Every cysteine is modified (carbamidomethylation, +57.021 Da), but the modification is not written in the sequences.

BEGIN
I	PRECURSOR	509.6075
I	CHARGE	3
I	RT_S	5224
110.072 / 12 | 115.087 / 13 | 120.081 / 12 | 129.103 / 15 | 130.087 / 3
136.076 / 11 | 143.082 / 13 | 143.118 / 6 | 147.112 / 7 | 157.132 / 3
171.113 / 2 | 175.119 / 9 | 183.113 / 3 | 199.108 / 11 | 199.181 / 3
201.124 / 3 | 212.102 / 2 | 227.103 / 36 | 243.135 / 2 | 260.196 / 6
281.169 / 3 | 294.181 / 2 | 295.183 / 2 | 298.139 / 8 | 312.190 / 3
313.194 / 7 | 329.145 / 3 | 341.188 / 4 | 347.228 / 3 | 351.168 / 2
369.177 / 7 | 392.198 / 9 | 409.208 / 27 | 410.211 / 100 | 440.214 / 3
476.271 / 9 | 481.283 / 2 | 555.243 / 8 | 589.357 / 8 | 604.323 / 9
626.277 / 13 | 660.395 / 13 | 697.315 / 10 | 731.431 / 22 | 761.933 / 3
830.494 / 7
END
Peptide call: AAADPEAAVAALESLK - firm, 99%
Modified residues: none
Elemental formula: C66H111N17O24
Calculated monoisotopic mass: 1525.7988 Da
Matched intensity: 37%
Bond coverage: 12 of 15
Protein match: histidine kinase (MXAN_0712, Q1DEE3)
Location: 1663-1678
Measured neutral mass: 1525.801 Da
Explained peaks:
y7+: 731.431
y1-H2O+: 129.103
b2+: 143.082
a2+: 115.087
y6+: 660.395
b7+: 626.277
b8+: 697.315
y4+: 476.271
int PEA: 298.139
b6+: 555.243
y5+: 589.357
int PEAA: 369.177
y1+: 147.112
y8+: 830.494
y2+: 260.196
y3+: 347.228
b4+: 329.145
y1-NH3+: 130.087
y5++: 295.183

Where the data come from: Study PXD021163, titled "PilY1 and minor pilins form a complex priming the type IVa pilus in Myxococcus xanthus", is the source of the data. Sample from Myxococcus xanthus DK 1622. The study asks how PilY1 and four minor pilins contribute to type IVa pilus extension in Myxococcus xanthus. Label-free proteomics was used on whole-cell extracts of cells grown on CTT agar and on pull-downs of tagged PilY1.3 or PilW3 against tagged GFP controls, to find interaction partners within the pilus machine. Digestion of the proteins employed trypsin. The instrument in this experiment was Q Exactive.